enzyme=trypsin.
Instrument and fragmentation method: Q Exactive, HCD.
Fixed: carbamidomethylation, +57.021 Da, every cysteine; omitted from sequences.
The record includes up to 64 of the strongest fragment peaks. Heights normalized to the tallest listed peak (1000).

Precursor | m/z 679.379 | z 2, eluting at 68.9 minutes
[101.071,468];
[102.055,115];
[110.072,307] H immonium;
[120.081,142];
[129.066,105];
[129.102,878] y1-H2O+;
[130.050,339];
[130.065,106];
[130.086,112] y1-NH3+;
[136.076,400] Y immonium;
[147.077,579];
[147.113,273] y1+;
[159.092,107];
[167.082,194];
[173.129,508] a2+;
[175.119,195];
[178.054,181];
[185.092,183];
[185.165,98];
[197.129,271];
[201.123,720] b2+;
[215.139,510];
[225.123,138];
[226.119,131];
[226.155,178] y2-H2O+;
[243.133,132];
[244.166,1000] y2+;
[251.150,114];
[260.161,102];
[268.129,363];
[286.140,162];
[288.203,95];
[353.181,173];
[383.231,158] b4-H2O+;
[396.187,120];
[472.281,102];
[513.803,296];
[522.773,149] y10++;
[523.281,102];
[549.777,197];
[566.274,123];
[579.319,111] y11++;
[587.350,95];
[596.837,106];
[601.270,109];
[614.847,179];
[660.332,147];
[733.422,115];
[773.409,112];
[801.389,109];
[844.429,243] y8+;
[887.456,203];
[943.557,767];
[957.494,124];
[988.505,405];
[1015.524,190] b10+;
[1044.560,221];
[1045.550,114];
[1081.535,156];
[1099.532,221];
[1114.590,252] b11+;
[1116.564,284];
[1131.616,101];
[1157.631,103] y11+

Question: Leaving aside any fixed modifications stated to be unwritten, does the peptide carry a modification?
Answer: No.

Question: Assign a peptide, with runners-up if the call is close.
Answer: SLLSLGHSGYVPK
Match confidence: 0.99

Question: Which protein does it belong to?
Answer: beta-N-acetylhexosaminidase (NEMVEDRAFT_v1g201552, A7RSQ4), residues 313 to 325.

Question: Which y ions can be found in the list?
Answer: y1, y2, y8, y10 and y11.